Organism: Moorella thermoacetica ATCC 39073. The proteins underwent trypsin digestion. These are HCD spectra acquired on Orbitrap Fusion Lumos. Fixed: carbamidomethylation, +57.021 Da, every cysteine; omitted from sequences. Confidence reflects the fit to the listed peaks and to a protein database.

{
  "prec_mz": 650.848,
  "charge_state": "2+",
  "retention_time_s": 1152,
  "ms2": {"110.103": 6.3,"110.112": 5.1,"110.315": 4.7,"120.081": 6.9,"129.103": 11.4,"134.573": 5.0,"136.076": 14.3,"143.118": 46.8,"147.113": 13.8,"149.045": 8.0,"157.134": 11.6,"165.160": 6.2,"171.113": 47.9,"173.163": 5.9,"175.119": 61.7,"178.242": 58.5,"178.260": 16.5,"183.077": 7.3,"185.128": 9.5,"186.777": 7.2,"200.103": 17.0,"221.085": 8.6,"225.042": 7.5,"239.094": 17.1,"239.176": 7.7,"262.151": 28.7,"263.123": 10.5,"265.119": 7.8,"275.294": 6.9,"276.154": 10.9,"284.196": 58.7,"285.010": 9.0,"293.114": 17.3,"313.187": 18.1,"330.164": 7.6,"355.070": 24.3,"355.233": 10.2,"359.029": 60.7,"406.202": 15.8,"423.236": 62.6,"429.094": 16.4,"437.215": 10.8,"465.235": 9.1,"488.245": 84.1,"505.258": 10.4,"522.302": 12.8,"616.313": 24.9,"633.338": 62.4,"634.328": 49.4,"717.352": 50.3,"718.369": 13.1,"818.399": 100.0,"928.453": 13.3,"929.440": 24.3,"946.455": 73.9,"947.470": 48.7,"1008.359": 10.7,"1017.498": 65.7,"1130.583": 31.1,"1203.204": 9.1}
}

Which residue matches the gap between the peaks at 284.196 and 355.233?
Taking the difference yields 71.037, in agreement with alanine (A), residue mass 71.037.

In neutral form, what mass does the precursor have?
1299.681 Da, where the mass equals 2 times (m/z − 1.00728).

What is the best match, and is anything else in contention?
AVLAQTTQPESR (confidence 99%)

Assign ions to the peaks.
{"175.12": "y1+", "262.15": "y2+", "488.25": "y4+", "717.35": "y6+", "818.40": "y7+", "946.46": "y8+", "1017.50": "y9+", "1130.58": "y10+", "171.11": "b2+", "284.20": "b3+", "355.23": "b4+", "928.45": "y8-H2O+", "929.44": "y8-NH3+", "143.12": "a2+", "157.13": "LA-CO internal", "185.13": "LA internal", "200.10": "AQ internal", "313.19": "LAQ internal"}

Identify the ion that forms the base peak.
The m/z 818.399 peak is y7+, meaning the last 7 residues (TTQPESR), charge 1+.

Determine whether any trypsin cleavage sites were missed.
Count: 0.

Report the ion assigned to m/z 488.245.
Assignment for m/z 488.245: y4+, i.e. the last 4 residues (PESR), charge 1+.